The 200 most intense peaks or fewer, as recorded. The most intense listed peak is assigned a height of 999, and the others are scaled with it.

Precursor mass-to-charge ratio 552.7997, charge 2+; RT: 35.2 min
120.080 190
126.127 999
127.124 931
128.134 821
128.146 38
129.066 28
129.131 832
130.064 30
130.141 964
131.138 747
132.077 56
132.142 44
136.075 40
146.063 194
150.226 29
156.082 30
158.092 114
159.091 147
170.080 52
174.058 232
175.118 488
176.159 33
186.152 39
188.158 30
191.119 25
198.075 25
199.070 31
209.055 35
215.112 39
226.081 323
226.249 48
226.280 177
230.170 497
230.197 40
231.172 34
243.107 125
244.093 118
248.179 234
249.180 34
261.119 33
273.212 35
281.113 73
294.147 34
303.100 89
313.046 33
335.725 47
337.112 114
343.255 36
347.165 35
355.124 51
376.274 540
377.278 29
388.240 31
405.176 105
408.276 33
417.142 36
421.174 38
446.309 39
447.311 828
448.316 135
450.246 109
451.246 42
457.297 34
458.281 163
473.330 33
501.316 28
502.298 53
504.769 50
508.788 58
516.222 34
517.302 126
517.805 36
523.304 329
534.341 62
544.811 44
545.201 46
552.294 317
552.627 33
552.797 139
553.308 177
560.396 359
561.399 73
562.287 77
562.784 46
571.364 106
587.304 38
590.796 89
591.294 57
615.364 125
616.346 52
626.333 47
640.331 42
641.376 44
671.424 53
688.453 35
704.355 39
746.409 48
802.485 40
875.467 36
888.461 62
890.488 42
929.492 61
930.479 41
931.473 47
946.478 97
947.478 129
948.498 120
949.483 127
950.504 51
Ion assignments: reporter = 126.127 | reporter = 130.141 | reporter = 127.124 | reporter = 129.131 | y2 = 447.311 | reporter = 128.134 | reporter = 131.138 | y1 = 376.274 | tag ion = 230.170 | y3 = 560.396 | b1 = 174.058 | a1 = 146.063 | parent^2 = 552.797 | y2 13C = 448.316 | b2 = 303.100 | y3 13C = 561.399 | y4-NH3 = 671.424 | b4 = 545.201 | reporter 13C = 132.142 | b3 = 417.142 | y4 = 688.453 | tag ion 13C = 231.172 | y1 13C = 377.278
Potential peptides:
  [Acetyl]-MENQLAK[TMT6plex], 99%
Mods: acetylation on the N-terminus and a TMT 6/10/11-plex tag on K7; Chemical formula: C44[13C]4H82N11[15N]O15S; Theoretical neutral mass: 1103.5848 Da; Mass error: +0.1 ppm; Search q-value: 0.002; From protein: Peroxisomal carnitine O-octanoyltransferase (CROT, Q9UKG9); Taxon: Homo sapiens; Neutral mass: 1103.585 Da

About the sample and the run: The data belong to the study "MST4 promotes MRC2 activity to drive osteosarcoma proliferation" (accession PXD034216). Sample species: Homo sapiens. Recorded for this sample: strain: SaOS-2; material: osteosarcoma cells; tmt mix: MST4 overexpression and empty vector control, three replicates each. The enzyme used for digestion was trypsin. Fragment spectra were generated by HCD and measured on Orbitrap Fusion.